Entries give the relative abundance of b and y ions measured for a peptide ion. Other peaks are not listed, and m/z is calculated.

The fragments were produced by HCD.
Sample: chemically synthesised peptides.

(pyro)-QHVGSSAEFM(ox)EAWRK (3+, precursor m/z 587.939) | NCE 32
147.11 Th, 4 <y1>
249.10 Th, 100 <b2>
280.67 Th, 2 <y4^2>
303.21 Th, 7 <y2>
345.19 Th, 2 <y5^2>
348.17 Th, 22 <b3>
390.17 Th, 2 <b8^2>
405.19 Th, 10 <b4>
418.71 Th, 6 <y6^2>
463.70 Th, 1 <b9^2>
489.29 Th, 12 <y3>
492.24 Th, 14 <y7^2>
537.22 Th, 1 <b10^2>
556.76 Th, 3 <y8^2>
560.33 Th, 17 <y4>
579.25 Th, 4 <b6>
592.28 Th, 4 <y9^2>
635.80 Th, 7 <y10^2>
650.29 Th, 6 <b7>
679.31 Th, 4 <y11^2>
689.37 Th, 25 <y5>
707.82 Th, 31 <y12^2>
757.36 Th, 13 <y13^2>
779.33 Th, 24 <b8>
836.41 Th, 10 <y6>
926.40 Th, 8 <b9>
983.48 Th, 7 <y7>
1112.52 Th, 3 <y8>
1183.56 Th, 1 <y9>

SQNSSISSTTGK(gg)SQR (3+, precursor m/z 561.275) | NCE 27
175.12 Th, 6 <y1>
216.10 Th, 67 <b2>
303.18 Th, 4 <y2>
316.68 Th, 4 <y4^2>
330.14 Th, 6 <b3>
345.19 Th, 7 <y5^2>
390.21 Th, 20 <y3>
395.71 Th, 15 <y6^2>
417.17 Th, 5 <b4>
446.24 Th, 7 <y7^2>
489.75 Th, 6 <y8^2>
504.20 Th, 3 <b5>
533.27 Th, 22 <y9^2>
589.81 Th, 13 <y10^2>
632.35 Th, 9 <y4>
633.33 Th, 20 <y11^2>
676.84 Th, 25 <y12^2>
689.37 Th, 39 <y5>
733.86 Th, 100 <y13^2>
790.42 Th, 34 <y6>
891.46 Th, 20 <y7>
978.50 Th, 23 <y8>
1065.53 Th, 40 <y9>
1178.61 Th, 6 <y10>

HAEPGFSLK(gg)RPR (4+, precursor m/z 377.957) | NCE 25
175.12 Th, 3 <y1>
209.10 Th, 11 <b2>
246.61 Th, 1 <b5^2>
272.17 Th, 4 <y2>
290.85 Th, 3 <y6^3>
335.71 Th, 3 <y4^2>
338.15 Th, 43 <b3>
339.87 Th, 6 <y7^3>
391.23 Th, 6 <y9^3>
392.25 Th, 14 <y5^2>
435.77 Th, 100 <y6^2>
492.22 Th, 36 <b5>
509.30 Th, 55 <y7^2>
537.81 Th, 32 <y8^2>
586.34 Th, 2 <y9^2>
639.29 Th, 3 <b6>

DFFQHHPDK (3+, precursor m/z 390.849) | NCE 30
147.11 Th, 58 <y1>
180.10 Th, 6 <y3^2>
248.63 Th, 6 <y4^2>
262.14 Th, 26 <y2>
263.10 Th, 19 <b2>
317.16 Th, 22 <y5^2>
359.19 Th, 100 <y3>
381.19 Th, 11 <y6^2>
454.72 Th, 81 <y7^2>
496.25 Th, 31 <y4>
528.26 Th, 7 <y8^2>
633.31 Th, 42 <y5>
761.37 Th, 6 <y6>

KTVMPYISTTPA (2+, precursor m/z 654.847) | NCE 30
187.11 Th, 100 <y2>
288.16 Th, 5 <y3>
417.23 Th, 2 <b7^2>
460.26 Th, 7 <b4>
720.37 Th, 7 <b6>
833.46 Th, 7 <b7>
920.49 Th, 2 <b8>
1021.54 Th, 2 <b9>
1122.59 Th, 12 <b10>

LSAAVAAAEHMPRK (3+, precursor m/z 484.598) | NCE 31
147.11 Th, 15 <y1>
201.12 Th, 32 <b2>
272.16 Th, 7 <b3>
334.69 Th, 3 <y5^2>
343.20 Th, 5 <b4>
400.27 Th, 20 <y3>
434.73 Th, 8 <y7^2>
470.25 Th, 20 <y8^2>
505.76 Th, 55 <y9^2>
526.76 Th, 4 <b11^2>
531.31 Th, 16 <y4>
555.30 Th, 51 <y10^2>
590.82 Th, 46 <y11^2>
626.33 Th, 100 <y12^2>
668.37 Th, 19 <y5>
669.85 Th, 92 <y13^2>
797.41 Th, 15 <y6>
868.45 Th, 25 <y7>
939.48 Th, 21 <y8>
1010.52 Th, 23 <y9>
1109.59 Th, 5 <y10>

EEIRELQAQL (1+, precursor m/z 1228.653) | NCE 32
259.09 Th, 6 <b2>
260.16 Th, 2 <y2>
331.20 Th, 2 <y3>
372.18 Th, 3 <b3>
459.26 Th, 3 <y4>
528.28 Th, 11 <b4>
657.32 Th, 9 <b5>
770.40 Th, 4 <b6>
857.48 Th, 13 <y7>
898.46 Th, 6 <b7>
969.50 Th, 7 <b8>
970.57 Th, 100 <y8>
1097.56 Th, 19 <b9>
1099.61 Th, 14 <y9>